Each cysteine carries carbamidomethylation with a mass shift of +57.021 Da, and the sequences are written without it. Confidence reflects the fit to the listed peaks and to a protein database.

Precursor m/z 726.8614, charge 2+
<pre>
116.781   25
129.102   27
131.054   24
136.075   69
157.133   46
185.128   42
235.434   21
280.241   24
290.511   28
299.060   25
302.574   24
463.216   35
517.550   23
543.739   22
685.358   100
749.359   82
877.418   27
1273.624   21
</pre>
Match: ALYDLQPTATM[+15.9949]GR, probability 0.90
Chemical formula: C62H101N17O21S; Monoisotopic mass: 1451.7079 Da; Precursor error: +0.3 ppm; Matched intensity: 60%; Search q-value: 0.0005; Protein: FAD-binding PCMH-type domain-containing protein (ASPBRDRAFT_46593, A0A1L9U9V7); Location: 286-298; Taxon: Aspergillus brasiliensis; Neutral mass: 1451.708 Da; Order taken from the database: A1-L2, Y3-D4, P7-R13
Annotation: 136.075 = imm. Y | 157.133 = a2 | 185.128 = b2 | 463.216 = b4 | 685.358 = y7-CH4SO | 749.359 = y7 | 877.418 = y8

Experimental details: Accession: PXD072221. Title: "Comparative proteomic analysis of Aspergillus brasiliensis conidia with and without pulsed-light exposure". The sample was prepared from Aspergillus brasiliensis CBS 101740. Sample details: strain: CBS 101740; material: conidia; treatment: pulsed light; dose: 1.24 J/cm2. Proteolysis: trypsin. Source instrument: Q Exactive HF.